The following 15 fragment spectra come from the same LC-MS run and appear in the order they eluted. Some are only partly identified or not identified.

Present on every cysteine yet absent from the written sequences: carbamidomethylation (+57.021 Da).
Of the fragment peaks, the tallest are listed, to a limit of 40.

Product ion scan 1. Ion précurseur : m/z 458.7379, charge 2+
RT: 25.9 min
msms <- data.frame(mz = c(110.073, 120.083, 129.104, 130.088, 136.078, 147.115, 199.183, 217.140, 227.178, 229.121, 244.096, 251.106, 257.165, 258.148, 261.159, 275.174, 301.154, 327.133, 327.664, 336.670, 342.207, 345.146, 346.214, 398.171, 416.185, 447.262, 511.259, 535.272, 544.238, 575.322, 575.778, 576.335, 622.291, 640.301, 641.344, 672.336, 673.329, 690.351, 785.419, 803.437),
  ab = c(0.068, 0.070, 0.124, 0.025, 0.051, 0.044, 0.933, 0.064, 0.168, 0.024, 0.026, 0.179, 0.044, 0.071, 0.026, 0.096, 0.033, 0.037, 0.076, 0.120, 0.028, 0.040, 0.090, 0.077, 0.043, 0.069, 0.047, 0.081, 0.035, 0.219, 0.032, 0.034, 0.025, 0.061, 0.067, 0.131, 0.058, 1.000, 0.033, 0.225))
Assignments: 535.272: y4; 672.336: y5 +H; 336.670: y5²⁺; 785.419: y6 +L; 257.165: y2-NH3; 327.664: y5-H2O²⁺; 217.140: a2; 110.073: immonium H
Best hit: MLHTCVR, 0.60; YYAMLQK, 0.15
More than one peptide fits the precursor and some of the fragments.

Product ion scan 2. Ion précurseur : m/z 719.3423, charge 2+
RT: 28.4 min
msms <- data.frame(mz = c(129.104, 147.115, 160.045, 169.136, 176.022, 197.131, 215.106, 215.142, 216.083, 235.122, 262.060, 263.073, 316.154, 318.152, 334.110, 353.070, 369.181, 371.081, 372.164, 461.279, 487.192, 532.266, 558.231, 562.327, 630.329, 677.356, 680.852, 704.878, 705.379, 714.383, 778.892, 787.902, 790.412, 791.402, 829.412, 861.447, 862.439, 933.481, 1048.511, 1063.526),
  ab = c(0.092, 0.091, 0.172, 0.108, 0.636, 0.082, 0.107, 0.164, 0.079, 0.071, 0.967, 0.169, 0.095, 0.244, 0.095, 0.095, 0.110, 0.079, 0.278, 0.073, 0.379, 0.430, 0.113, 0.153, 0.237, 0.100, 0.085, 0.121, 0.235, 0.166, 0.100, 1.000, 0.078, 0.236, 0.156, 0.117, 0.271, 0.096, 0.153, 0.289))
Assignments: 147.115: y1 +K; 461.279: y5; 562.327: y6 +T; 677.356: y7 +D; 791.402: y8 +N; 862.439: y9 +A; 933.481: y10 +A; 1048.511: y11 +D; 129.104: y1-H2O; 372.164: b3-H2O; 487.192: b4-H2O; 558.231: b5-H2O; 215.142: a2; 334.110: internal M(+15.99)DA
Best hit: EIM(+15.99)DAANDTGASVK, 0.99
Mods: oxidation on M3
Backbone bonds with an ion: 8 of 13
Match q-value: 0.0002
Order not shown by the fragments: E1-M3, G10-V13

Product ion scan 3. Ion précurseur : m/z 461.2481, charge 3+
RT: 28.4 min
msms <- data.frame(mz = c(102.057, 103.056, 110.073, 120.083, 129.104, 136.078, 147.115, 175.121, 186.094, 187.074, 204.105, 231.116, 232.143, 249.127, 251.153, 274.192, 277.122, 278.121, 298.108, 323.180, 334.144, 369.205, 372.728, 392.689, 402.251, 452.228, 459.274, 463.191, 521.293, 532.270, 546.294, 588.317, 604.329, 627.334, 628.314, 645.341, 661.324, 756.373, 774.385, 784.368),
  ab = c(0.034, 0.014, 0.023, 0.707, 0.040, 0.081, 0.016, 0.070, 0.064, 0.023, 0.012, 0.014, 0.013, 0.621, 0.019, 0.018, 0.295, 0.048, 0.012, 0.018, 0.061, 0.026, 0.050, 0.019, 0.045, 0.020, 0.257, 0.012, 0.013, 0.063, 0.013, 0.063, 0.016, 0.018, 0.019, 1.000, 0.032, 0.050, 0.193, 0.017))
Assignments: 147.115: y1 +K; 546.294: y5; 661.324: y6 +D; 251.153: b2 +HI; 521.293: b5 +AAQ; 129.104: y1-H2O; 604.329: b6-H2O; 102.057: immonium E; 110.073: immonium H
Best hit: HIAAQTVDGVNEK, 0.90
Mods: none
Backbone bonds with an ion: 5 of 12
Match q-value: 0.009
Order not shown by the fragments: H1-I2, A3-Q5, T6-V7, G9-E12
Apparently also in the isolation window: FEGEGGAVR/2 at m/z 461.23, with 175.121: y1; 274.192: y2; 277.122: b2; 334.144: b3; 402.251: y4; 459.274: y5; 463.191: b4; 588.317: y6; 645.341: y7; 774.385: y8

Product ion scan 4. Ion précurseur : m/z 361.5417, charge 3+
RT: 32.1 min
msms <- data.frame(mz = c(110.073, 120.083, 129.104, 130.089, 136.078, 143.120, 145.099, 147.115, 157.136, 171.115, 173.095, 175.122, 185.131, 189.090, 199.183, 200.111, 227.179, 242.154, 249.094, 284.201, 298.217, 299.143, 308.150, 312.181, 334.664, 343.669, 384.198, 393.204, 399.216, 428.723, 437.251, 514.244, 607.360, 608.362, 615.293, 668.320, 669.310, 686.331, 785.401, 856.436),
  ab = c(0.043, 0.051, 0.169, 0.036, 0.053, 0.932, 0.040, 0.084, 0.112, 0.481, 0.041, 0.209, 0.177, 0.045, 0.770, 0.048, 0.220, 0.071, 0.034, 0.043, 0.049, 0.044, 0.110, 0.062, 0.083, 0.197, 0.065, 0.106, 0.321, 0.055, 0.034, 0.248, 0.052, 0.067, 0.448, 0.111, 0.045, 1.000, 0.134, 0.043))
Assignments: 175.122: y1 +R; 312.181: y2 +H; 399.216: y3 +S; 200.111: y3²⁺; 514.244: y4 +D; 615.293: y5 +T; 308.150: y5²⁺; 686.331: y6 +A; 343.669: y6²⁺; 785.401: y7 +V; 393.204: y7²⁺; 856.436: y8 +A; 428.723: y8²⁺; 227.179: b2 +LL; 298.217: b3 +A; 299.143: y5-H2O²⁺; 668.320: y6-H2O; 669.310: y6-NH3; 334.664: y6-H2O²⁺; 384.198: y7-H2O²⁺; 199.183: a2; 143.120: internal AV-CO; 145.099: internal AT-CO; 157.136: internal LA-CO; 171.115: internal AV; 173.095: internal AT; 185.131: internal LA; 242.154: internal AVA; 284.201: internal LAV; 110.073: immonium H
Best hit: LLAVATDSHR, 0.99
Mods: none
Backbone bonds with an ion: 8 of 9
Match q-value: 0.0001
Order not shown by the fragments: none

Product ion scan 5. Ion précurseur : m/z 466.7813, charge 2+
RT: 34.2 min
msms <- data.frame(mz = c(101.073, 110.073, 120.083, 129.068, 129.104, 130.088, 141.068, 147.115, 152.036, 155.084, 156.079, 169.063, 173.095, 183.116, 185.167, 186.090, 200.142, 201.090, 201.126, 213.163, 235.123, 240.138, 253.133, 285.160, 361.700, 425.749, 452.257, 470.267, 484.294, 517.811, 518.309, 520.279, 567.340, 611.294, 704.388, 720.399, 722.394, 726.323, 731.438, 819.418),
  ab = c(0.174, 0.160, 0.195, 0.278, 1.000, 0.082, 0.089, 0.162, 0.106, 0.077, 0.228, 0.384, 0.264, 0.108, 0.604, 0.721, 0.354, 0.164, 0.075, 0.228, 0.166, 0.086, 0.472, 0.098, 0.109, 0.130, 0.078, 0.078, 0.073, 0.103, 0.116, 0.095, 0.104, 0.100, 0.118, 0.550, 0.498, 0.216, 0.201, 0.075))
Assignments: 147.115: y1 +K; 520.279: y5; 720.399: y7 +SI; 213.163: b2 +VI; 130.088: y1-NH3; 201.126: y2-NH3; 185.167: a2
Best hit: VISITNSAK, 0.90
Mods: none
Backbone bonds with an ion: 3 of 8
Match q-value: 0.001
Order not shown by the fragments: V1-I2, S3-I4, T5-A8

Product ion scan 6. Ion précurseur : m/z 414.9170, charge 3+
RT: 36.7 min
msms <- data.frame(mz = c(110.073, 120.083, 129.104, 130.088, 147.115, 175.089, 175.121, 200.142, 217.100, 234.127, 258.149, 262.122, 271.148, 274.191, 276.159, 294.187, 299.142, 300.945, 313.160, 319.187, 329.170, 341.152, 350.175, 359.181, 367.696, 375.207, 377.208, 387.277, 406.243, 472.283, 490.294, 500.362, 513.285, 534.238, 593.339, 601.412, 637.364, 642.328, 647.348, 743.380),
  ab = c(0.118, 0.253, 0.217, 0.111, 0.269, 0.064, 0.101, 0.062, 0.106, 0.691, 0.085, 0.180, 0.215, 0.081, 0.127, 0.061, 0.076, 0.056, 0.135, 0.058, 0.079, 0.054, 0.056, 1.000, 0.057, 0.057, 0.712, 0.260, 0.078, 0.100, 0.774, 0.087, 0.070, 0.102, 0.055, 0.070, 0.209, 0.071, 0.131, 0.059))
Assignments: 175.121: y1 +R; 274.191: y2 +V; 387.277: y3 +L; 500.362: y4 +I; 601.412: y5 +T; 513.285: b4; 642.328: b5 +E; 743.380: b6 +T
Best hit: IRNEETILVR, 0.90
Mods: none
Backbone bonds with an ion: 6 of 9
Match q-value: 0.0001
Order not shown by the fragments: I1-E4

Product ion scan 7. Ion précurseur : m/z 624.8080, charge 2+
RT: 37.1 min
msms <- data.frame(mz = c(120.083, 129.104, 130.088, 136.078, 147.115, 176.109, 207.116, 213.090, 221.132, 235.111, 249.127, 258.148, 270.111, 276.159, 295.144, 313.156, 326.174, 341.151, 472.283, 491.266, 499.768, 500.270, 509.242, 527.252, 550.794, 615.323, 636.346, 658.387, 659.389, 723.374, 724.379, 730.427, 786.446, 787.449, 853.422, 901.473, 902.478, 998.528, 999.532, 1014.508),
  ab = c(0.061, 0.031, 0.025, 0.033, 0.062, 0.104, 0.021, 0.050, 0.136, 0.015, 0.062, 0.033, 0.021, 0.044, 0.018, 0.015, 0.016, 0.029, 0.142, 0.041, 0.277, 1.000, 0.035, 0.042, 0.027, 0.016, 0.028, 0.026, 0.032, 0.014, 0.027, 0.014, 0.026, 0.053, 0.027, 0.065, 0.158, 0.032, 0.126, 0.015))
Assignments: 147.115: y1 +K; 636.346: y6; 1014.508: y10; 235.111: b2 +YA; 130.088: y1-NH3; 853.422: y8-NH3; 207.116: a2; 120.083: immonium F; 136.078: immonium Y
Best hit: YASGYAPGSTFK, 0.90
Mods: none
Backbone bonds with an ion: 3 of 11
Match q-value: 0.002
Order not shown by the fragments: Y1-A2, S3-A6, P7-F11

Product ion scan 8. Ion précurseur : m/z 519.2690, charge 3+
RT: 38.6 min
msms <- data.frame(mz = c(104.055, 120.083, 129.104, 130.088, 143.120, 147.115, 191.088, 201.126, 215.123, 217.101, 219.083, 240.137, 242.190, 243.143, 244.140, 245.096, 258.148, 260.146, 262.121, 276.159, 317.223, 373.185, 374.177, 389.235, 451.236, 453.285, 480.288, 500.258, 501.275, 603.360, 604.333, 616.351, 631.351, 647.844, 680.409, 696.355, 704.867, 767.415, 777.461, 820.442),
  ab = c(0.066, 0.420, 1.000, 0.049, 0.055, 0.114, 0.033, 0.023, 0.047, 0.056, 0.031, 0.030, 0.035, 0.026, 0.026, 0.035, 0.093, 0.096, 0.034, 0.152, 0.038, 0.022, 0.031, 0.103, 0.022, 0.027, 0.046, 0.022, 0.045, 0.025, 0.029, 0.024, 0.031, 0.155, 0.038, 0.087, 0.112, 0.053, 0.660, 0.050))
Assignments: 147.115: y1 +K; 276.159: y2 +E; 604.333: y10²⁺; 647.844: y11²⁺ +S; 704.867: y12²⁺ +N; 262.121: b2 +FN; 129.104: y1-H2O; 130.088: y1-NH3; 258.148: y2-H2O; 696.355: y12-NH3²⁺; 245.096: b2-NH3; 120.083: immonium F
Best hit: FNSFRPTETSLEK, 0.90
Mods: none
Backbone bonds with an ion: 5 of 12
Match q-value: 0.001
Order not shown by the fragments: F4-L11
Apparently also in the isolation window: MKPSIYGLK/2 at m/z 518.80, with 260.146: b2; 317.223: y3; 480.288: y4; 680.409: y6; 777.461: y7

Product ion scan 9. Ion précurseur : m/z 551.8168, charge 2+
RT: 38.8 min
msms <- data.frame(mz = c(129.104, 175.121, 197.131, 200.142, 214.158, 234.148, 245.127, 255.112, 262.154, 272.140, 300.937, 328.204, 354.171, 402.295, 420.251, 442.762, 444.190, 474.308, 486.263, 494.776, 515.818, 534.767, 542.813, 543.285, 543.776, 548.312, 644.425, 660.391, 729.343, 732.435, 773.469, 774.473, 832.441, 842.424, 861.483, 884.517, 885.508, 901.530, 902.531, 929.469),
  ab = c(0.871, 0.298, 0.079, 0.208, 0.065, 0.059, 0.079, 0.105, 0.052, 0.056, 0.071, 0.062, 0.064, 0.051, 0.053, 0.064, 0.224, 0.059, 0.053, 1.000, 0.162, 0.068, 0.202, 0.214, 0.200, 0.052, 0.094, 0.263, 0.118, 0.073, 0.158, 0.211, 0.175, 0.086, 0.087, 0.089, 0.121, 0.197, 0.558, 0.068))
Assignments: 234.148: y2 +SK; 420.251: y4 +SV; 548.312: y5 +Q; 732.435: y7 +AL; 861.483: y8 +E; 129.104: y1-H2O; 354.171: b3-NH3; 214.158: a2; 542.813: precursor-H2O²⁺
Best hit: QLEALQSVSK, 0.90
Mods: none
Backbone bonds with an ion: 5 of 9
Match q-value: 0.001
Order not shown by the fragments: Q1-L2, A4-L5, S7-V8, S9-K10
Apparently also in the isolation window: DRGDWVISR/2 at m/z 552.29, with 175.121: y1; 262.154: y2; 272.140: b2; 444.190: b4; 474.308: y4; 660.391: y5; 729.343: b6; 832.441: y7; 842.424: b7

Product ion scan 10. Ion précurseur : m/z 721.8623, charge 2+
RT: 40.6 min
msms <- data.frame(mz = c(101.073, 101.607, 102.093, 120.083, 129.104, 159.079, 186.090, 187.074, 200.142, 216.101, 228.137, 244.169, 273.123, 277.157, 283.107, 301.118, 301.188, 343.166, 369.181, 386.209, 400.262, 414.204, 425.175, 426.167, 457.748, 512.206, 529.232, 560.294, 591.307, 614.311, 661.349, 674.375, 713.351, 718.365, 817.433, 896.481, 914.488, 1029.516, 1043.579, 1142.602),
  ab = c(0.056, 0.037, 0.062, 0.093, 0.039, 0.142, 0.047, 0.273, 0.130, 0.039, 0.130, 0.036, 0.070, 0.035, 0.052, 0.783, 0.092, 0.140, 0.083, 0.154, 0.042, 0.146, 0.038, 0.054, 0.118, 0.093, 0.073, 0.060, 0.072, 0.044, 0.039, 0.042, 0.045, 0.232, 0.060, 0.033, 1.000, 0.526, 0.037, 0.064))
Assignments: 244.169: y2 +PK; 301.188: y3 +G; 400.262: y4 +V; 560.294: y5 +C; 661.349: y6 +T; 718.365: y7 +G; 817.433: y8 +V; 914.488: y9 +P; 457.748: y9²⁺; 1029.516: y10 +D; 1142.602: y11 +I; 187.074: b2 +DA; 301.118: b3 +N; 414.204: b4 +I; 529.232: b5 +D; 129.104: y1-H2O; 896.481: y9-H2O; 283.107: b3-H2O; 512.206: b5-NH3; 159.079: a2; 273.123: a3; 386.209: a4; 713.351: precursor-NH3²⁺; 186.090: internal AN; 200.142: internal NI-CO; 228.137: internal NI; 343.166: internal NID; 369.181: internal DPVG
Best hit: DANIDPVGTCVGPK, 0.99
Mods: only the fixed ones
Backbone bonds with an ion: 11 of 13
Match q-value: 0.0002
Order not shown by the fragments: D1-A2, P13-K14

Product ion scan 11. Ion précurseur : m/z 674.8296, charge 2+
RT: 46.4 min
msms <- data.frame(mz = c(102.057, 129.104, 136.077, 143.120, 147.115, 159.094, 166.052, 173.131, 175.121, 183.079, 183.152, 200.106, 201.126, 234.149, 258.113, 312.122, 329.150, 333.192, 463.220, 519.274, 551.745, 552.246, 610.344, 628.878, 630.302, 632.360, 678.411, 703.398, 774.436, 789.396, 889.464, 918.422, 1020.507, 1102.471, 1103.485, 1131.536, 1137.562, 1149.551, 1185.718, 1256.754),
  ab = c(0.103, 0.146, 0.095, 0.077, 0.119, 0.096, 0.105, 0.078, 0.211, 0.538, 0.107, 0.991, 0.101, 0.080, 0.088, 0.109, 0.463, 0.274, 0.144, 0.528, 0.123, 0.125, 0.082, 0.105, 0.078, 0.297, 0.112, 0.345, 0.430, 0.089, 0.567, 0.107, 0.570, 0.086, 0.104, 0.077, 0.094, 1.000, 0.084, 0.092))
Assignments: 175.121: y1 +R; 333.192: y3 +GT; 519.274: y4 +W; 632.360: y5 +I; 703.398: y6 +A; 774.436: y7 +A; 889.464: y8 +D; 1020.507: y9 +M; 1149.551: y10 +E; 200.106: b2 +AQ; 329.150: b3 +E; 1131.536: y10-H2O; 630.302: y11-H2O²⁺; 183.079: b2-NH3; 312.122: b3-NH3; 258.113: internal QE; 102.057: immonium E; 159.094: immonium W
Best hit: AQEMDAAIWGTR, 0.99
Mods: none
Backbone bonds with an ion: 9 of 11
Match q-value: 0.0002
Order not shown by the fragments: A1-Q2, G10-T11

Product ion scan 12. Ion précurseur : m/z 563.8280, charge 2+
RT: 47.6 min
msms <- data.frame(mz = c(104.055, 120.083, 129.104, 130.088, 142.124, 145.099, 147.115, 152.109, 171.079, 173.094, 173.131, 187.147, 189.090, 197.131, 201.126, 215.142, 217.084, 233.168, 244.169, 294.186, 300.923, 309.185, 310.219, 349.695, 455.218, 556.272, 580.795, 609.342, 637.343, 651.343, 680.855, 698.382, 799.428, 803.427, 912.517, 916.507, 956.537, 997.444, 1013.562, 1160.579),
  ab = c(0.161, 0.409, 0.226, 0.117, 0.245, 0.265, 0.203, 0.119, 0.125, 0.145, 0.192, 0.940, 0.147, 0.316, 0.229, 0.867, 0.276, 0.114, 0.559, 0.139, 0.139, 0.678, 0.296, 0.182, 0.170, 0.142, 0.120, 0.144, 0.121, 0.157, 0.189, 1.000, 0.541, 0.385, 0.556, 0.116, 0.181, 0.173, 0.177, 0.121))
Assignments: 147.115: y1 +K; 244.169: y2 +P; 698.382: y6; 349.695: y6²⁺; 799.428: y7 +T; 912.517: y8 +L; 1013.562: y9 +T; 215.142: b2 +LT; 129.104: y1-H2O; 130.088: y1-NH3; 197.131: b2-H2O; 310.219: b3-H2O; 187.147: a2; 455.218: internal PDEL
Best hit: LTLTPDELPK, 0.99
Mods: none
Backbone bonds with an ion: 6 of 9
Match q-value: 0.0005
Order not shown by the fragments: P5-L8
Apparently also in the isolation window: TDISIDEIGHATVYR/3 at m/z 563.96, with 217.084: b2; 609.342: y5; 803.427: y7; 916.507: y8; 1160.579: y10

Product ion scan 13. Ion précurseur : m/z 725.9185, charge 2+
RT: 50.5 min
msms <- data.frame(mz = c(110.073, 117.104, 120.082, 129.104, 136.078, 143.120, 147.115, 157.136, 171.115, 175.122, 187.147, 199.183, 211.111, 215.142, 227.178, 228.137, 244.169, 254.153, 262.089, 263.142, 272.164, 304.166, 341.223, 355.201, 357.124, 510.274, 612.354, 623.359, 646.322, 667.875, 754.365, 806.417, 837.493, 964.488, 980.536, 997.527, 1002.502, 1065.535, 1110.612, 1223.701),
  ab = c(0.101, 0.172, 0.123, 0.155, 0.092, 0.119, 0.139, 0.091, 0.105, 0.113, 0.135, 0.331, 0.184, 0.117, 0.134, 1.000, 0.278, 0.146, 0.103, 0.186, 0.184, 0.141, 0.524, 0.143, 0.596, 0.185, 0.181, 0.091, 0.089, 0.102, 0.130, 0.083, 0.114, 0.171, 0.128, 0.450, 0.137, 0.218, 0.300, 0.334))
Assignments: 147.115: y1 +K; 244.169: y2 +P; 510.274: y4 +HE; 623.359: y5 +I; 837.493: y7 +TL; 997.527: y8 +C; 1110.612: y9 +I; 1223.701: y10 +L; 612.354: y10²⁺; 228.137: b2 +VQ; 341.223: b3 +L; 129.104: y1-H2O; 355.201: y3-H2O; 667.875: y11-NH3²⁺; 211.111: b2-NH3; 187.147: internal TL-CO; 199.183: internal LI-CO; 215.142: internal TL; 227.178: internal LI; 262.089: internal CT; 110.073: immonium H
Best hit: VQLICTLIHEPK, 0.99
Mods: only the fixed ones
Backbone bonds with an ion: 8 of 11
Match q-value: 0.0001
Order not shown by the fragments: V1-Q2, T6-L7, H9-E10
Apparently also in the isolation window: GITITSAATTAEWK/2 at m/z 725.39, with 171.115: b2; 272.164: b3; 806.417: y7; 964.488: y9; 1065.535: y10

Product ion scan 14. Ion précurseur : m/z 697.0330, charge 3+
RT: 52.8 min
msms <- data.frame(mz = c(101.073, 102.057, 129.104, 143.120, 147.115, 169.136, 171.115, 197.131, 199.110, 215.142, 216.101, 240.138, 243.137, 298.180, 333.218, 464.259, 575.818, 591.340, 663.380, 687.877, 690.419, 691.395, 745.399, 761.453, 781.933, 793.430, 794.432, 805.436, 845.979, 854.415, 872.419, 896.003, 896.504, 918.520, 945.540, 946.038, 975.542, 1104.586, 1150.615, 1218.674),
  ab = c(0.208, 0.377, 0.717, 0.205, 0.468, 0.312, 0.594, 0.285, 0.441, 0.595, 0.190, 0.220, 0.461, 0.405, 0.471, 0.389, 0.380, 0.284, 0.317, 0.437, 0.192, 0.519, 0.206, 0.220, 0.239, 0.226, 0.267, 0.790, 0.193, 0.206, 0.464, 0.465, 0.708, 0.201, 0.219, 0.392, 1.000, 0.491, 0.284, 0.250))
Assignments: 147.115: y1 +K; 333.218: y3 +SV; 464.259: y4 +M; 691.395: y6 +NL; 805.436: y7 +N; 918.520: y8 +L; 975.542: y9 +G; 1104.586: y10 +E; 872.419: b8; 129.104: y1-H2O; 240.138: b2-H2O; 854.415: b8-H2O; 102.057: a1; 101.073: immonium Q
Best hit: EKGLNDSQLEGLNNLMSVK, 0.90
Mods: none
Backbone bonds with an ion: 9 of 18
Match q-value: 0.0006
Order not shown by the fragments: E1-Q8, N14-L15, S17-V18

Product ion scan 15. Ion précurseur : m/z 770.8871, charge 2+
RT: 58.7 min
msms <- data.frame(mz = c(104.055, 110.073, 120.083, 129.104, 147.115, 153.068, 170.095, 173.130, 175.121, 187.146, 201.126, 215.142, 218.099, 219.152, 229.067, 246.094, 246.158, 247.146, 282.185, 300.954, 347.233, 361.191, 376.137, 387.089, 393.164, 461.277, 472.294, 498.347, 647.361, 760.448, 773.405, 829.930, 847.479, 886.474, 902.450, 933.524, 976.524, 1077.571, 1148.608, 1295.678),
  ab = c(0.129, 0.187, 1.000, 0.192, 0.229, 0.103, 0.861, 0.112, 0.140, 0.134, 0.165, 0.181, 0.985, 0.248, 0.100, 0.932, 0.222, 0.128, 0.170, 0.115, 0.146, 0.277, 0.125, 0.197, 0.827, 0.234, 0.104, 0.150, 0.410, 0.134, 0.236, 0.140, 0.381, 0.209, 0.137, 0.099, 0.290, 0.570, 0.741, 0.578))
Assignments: 147.115: y1 +K; 347.233: y3 +SI; 461.277: y4 +N; 647.361: y5 +W; 760.448: y6 +I; 847.479: y7 +S; 976.524: y8 +E; 1077.571: y9 +T; 1148.608: y10 +A; 1295.678: y11 +F; 246.094: b2 +NM; 393.164: b3 +F; 129.104: y1-H2O; 229.067: b2-NH3; 376.137: b3-NH3; 218.099: a2; 173.130: internal SI-CO; 201.126: internal SI; 104.055: immonium M; 120.083: immonium F
Best hit: NMFATESIWNSIK, 0.99
Mods: none
Backbone bonds with an ion: 10 of 12
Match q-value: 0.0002
Order not shown by the fragments: N1-M2, S11-I12

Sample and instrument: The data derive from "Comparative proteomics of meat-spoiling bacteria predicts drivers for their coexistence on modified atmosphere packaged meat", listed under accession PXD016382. Conditions of this sample: material: bacterial cells; medium: meat simulation medium; time: exponential growth phase. Enzyme used for proteolysis: trypsin. The peptide ions were fragmented by HCD; the mass spectrometer was Q Exactive HF-X.